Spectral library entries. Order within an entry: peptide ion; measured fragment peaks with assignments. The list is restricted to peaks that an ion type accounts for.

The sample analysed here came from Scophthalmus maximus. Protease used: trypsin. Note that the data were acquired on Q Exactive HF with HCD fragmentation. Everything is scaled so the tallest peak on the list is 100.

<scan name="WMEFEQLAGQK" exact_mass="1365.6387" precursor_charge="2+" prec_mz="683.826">
<mass_to_charge>120.08 129.10 130.09 147.11 159.09 290.13 318.13 332.19 403.23 447.17 516.31 644.37 920.48 1031.51 1032.51 1049.53 1180.57</mass_to_charge>
<relInt>24 26 15 39 87 66 22 21 22 13 13 23 47 13 13 100 40</relInt>
<annotation>"immonium F" "y1-H2O" "y1-NH3" "y1" "immonium W" "a2" "b2" "y3" "y4" "b3" "y5" "y6" "y8" "y9-H2O" "y9-NH3" "y9" "y10"</annotation>
</scan>
Estimated probability: 99%

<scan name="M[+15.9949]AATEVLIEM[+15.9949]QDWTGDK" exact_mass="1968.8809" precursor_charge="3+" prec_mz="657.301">
<mass_to_charge>129.10 147.11 159.09 191.08 219.08 226.12 243.13 290.12 319.16 420.21 520.21 555.28 601.27 606.29 619.28 668.36 714.35 721.31 732.36 832.34 849.37 932.41 996.41 1061.45 1107.44 1125.45 1238.53</mass_to_charge>
<relInt>21 34 22 24 39 24 23 22 45 49 33 22 32 45 100 27 34 59 86 35 55 29 67 46 26 83 31</relInt>
<annotation>"y1-H2O" "y1" "immonium W" "a2" "b2" "b3-CH4SO" "internal-IE" "b3" "y3" "y4" "b5" "b6-CH4SO" "b6-H2O" "y5" "b6" "b7-CH4SO" "b7-H2O" "y6" "b7" "y7-NH3" "y7" "y8-CH4SO" "y8" "y9-CH4SO" "y9-H2O" "y9" "y10"</annotation>
</scan>
Estimated probability: 99%